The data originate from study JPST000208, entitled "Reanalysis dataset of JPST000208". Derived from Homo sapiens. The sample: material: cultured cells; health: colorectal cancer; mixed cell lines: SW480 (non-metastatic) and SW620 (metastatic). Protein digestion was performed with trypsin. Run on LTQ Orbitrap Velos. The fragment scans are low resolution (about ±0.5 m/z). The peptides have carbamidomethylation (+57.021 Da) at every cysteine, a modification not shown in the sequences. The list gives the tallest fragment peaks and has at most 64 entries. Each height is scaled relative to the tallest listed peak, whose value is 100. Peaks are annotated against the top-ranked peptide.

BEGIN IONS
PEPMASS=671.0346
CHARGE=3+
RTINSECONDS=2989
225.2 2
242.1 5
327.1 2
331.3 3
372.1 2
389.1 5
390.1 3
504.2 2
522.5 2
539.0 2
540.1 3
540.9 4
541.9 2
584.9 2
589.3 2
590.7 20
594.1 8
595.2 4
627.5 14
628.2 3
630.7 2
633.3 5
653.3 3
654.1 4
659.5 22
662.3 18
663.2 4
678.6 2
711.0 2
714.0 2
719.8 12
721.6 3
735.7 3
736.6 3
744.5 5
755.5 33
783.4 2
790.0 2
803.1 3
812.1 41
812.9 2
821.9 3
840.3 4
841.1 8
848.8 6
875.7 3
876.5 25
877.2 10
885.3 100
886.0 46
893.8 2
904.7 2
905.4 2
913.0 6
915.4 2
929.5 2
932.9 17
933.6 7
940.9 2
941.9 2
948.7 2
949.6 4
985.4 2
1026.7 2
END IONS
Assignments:
225.2  b_2-NH3
242.1  b_2
331.3  y_3
389.1  b_3
590.7  y_15+++
594.1  y_10++
627.5  y_16-H2O+++
662.3  y_11++
719.8  y_12++
755.5  y_13++
812.1  y_14++
841.1  b_14++
876.5  b_15++ or y_15-H2O++
885.3  y_15++
929.5  y_8
932.9  b_16++
949.6  y_16++
1026.7  y_9
Peptide call: LQFIADHCPTLRVEALK
Probability correct: 99%
Alternative assignments: none in contention
Molecular formula: C90H147N25O25S | Theoretical neutral mass: 2010.0721 Da | Mass error: +4.9 ppm | Explained intensity: 61% | Source protein: COP9 signalosome complex subunit 1 (GPS1, Q13098) | Location: 60-76 | Taxon: Homo sapiens | Residues whose order the peaks leave open: T10-E14, A15-L16